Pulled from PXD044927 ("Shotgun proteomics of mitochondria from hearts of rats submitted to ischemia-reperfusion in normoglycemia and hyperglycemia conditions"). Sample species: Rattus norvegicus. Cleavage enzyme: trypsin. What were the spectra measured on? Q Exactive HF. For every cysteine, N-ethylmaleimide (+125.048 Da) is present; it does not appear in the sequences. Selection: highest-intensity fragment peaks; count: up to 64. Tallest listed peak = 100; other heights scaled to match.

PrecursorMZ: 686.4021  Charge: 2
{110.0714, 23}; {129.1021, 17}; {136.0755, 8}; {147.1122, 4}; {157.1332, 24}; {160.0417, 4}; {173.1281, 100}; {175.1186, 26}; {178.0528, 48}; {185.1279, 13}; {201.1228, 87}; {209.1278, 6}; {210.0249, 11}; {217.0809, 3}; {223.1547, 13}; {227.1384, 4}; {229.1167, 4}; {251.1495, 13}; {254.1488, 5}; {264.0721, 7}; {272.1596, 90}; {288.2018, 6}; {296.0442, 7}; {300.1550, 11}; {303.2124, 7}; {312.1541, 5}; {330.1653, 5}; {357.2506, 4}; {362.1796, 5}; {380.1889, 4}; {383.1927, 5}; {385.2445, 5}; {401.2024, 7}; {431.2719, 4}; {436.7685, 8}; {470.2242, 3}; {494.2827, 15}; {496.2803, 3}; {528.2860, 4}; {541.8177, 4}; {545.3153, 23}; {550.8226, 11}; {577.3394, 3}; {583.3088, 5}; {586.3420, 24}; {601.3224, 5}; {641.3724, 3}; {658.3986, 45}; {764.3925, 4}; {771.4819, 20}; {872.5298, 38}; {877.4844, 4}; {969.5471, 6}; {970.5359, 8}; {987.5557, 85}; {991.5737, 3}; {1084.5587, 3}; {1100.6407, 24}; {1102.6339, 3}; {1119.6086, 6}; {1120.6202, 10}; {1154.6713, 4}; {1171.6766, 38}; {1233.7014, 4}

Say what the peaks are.
175.1186 -> y1; 303.2124 -> y2; 431.2719 -> y3; 545.3153 -> y4; 658.3986 -> y5; 771.4819 -> y6; 872.5298 -> y7; 436.7685 -> y7²⁺; 987.5557 -> y8; 494.2827 -> y8²⁺; 1100.6407 -> y9; 550.8226 -> y9²⁺; 1171.6766 -> y10; 586.3420 -> y10²⁺; 201.1228 -> b2; 272.1596 -> b3; 385.2445 -> b4; 601.3224 -> b6; 528.2860 -> y4-NH3; 641.3724 -> y5-NH3; 969.5471 -> y8-H2O; 970.5359 -> y8-NH3; 541.8177 -> y9-H2O²⁺; 577.3394 -> y10-H2O²⁺; 254.1488 -> b3-H2O; 583.3088 -> b6-H2O; 173.1281 -> a2; 357.2506 -> a4; 157.1332 -> int. IA-CO; 185.1279 -> int. IA; 217.0809 -> int. DT; 229.1167 -> int. ID; 300.1550 -> int. AID; 312.1541 -> int. IDT-H2O; 330.1653 -> int. IDT; 401.2024 -> int. AIDT

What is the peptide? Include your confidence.
SIAIDTIINQKR
ID confidence: 0.99
Could also be: none found

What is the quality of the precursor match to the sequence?
The computed m/z is 686.4014; the error is therefore +1.1 ppm.

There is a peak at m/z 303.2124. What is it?
That peak, m/z 303.2124, is y2: the last 2 residues (KR), charge 1+.

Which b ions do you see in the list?
b2, b3, b4 and b6.

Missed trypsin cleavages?
1, namely after K11.